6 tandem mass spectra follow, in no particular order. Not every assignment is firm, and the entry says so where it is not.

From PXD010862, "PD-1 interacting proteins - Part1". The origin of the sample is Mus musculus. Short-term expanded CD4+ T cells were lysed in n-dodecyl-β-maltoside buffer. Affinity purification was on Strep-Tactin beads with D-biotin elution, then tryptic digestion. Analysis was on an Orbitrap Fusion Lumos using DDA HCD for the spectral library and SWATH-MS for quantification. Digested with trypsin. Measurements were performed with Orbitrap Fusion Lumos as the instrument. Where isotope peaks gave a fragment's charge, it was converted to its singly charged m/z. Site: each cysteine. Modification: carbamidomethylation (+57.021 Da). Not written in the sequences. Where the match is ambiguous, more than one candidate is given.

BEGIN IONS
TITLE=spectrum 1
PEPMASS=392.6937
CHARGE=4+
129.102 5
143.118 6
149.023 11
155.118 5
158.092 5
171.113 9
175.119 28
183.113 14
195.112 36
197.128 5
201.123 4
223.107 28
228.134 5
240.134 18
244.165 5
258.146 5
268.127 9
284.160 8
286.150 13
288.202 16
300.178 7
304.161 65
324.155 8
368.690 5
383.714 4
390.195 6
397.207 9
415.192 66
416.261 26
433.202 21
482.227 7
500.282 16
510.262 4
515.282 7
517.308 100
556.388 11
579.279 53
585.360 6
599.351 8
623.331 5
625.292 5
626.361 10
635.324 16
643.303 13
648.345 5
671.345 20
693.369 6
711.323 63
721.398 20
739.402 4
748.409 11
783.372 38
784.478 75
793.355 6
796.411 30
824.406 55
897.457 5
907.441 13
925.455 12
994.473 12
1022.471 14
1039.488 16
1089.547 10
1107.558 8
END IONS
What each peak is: 175.119 (y_1), 304.161 (y_2), 433.202 (y_3), 643.303 (y_5), 711.323 (b_6), 824.406 (b_7), 925.455 (b_8), 1022.471 (b_9), 158.092 (y_1-NH3), 286.150 (y_2-H2O), 415.192 (y_3-H2O), 625.292 (y_5-H2O), 907.441 (b_8-H2O), 796.411 (a_7), 897.457 (a_8), 994.473 (a_9)
Proposed sequence: NKHEAMITD(-h2o)LEER - 80%; alternatively NKHEAMITDLE(-h2o)ER - 5%
The peaks do not settle the modification site.

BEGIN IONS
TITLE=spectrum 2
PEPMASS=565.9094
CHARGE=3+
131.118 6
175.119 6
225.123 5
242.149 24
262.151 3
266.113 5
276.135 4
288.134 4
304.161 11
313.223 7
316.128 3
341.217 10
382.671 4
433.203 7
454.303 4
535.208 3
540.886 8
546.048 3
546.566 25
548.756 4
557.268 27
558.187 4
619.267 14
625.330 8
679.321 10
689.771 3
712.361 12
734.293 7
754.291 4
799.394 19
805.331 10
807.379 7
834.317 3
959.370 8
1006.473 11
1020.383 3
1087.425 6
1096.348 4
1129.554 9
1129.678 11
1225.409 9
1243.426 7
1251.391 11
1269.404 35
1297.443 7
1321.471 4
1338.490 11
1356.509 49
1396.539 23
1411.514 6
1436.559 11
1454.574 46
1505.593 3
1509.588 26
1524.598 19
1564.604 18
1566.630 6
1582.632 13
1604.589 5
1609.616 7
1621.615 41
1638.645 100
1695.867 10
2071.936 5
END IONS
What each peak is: none
Proposed sequence: unidentified

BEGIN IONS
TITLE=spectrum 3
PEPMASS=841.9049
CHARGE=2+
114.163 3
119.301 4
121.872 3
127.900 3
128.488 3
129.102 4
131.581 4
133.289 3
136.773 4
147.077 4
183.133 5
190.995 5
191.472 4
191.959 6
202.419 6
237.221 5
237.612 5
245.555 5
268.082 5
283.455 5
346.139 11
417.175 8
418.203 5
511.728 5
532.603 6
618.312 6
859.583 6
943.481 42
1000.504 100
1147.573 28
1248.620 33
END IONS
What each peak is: 418.203 (y_3), 943.481 (y_8), 1000.504 (y_9), 1147.573 (y_10), 1248.620 (y_11), 346.139 (b_3-H2O), 417.175 (b_4-H2O)
Proposed sequence: DFTATFGPLDSLNT(fo)R - 35%

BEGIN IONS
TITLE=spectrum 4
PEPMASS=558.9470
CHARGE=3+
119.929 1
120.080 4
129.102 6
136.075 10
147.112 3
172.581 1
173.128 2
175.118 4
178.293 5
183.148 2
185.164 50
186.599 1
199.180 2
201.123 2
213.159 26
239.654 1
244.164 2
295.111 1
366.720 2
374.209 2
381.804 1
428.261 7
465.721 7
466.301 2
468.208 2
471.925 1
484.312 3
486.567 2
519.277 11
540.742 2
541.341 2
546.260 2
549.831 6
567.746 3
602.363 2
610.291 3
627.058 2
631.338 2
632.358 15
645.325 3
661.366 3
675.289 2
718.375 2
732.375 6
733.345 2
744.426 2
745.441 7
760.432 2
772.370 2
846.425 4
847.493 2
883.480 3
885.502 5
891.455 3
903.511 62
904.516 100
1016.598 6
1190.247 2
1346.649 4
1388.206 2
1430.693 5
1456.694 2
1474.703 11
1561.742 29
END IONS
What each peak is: 175.118 (y_1), 428.261 (y_4), 541.341 (y_5), 1346.649 (y_11), 1474.703 (y_12), 1561.742 (y_13), 201.123 (b_2), 567.746 (b_9²⁺), 1456.694 (y_12-H2O), 772.370 (y_13-H2O²⁺), 173.128 (a_2), 136.075 (imm(Y))
Proposed sequence: LSQYQEPIHLPGVR + a calcium ion in place of two protons (+37.947 Da) (site open) - 35%

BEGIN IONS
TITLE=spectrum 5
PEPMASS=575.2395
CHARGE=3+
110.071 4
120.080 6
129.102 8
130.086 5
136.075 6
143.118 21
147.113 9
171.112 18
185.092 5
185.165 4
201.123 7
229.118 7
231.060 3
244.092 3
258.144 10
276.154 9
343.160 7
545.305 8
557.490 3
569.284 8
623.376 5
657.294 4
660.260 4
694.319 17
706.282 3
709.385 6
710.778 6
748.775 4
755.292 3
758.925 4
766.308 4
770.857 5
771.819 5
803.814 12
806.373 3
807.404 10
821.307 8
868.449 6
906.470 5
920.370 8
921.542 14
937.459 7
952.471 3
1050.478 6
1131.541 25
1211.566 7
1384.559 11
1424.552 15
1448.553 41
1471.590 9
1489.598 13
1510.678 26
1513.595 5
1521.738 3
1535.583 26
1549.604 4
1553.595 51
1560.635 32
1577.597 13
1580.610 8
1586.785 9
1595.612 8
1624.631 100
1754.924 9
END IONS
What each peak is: 147.113 (y_1), 276.154 (y_2), 1424.552 (y_11), 1553.595 (y_12), 1624.631 (y_13), 171.112 (b_2), 1448.553 (b_12), 1577.597 (b_13), 129.102 (y_1-H2O), 130.086 (y_1-NH3), 258.144 (y_2-H2O), 1489.598 (y_12-CH4SO), 1535.583 (y_12-H2O), 1560.635 (y_13-CH4SO), 803.814 (y_13-H2O²⁺), 1384.559 (b_12-CH4SO), 1513.595 (b_13-CH4SO), 143.118 (a_2), 1549.604 (a_13), 120.080 (imm(F))
Proposed sequence: VAEFTTNLM(ox)EEEEK with a calcium ion in place of two protons (+37.947 Da); the site is not settled - 35%

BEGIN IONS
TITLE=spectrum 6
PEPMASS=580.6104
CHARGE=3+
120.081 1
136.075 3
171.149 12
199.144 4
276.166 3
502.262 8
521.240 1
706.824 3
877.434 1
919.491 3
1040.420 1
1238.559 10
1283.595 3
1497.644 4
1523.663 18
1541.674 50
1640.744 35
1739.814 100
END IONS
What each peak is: 276.166 (y_2), 502.262 (y_4), 877.434 (y_7), 706.824 (y_12²⁺), 1541.674 (y_13), 1640.744 (y_14), 199.144 (b_2), 1238.559 (b_11), 1523.663 (y_13-H2O), 171.149 (a_2), 1739.814 (prec), 120.081 (imm(F))
Proposed sequence: VVEEAPSIFLDPETR with a calcium ion in place of two protons (+37.947 Da); the site is not settled - 40%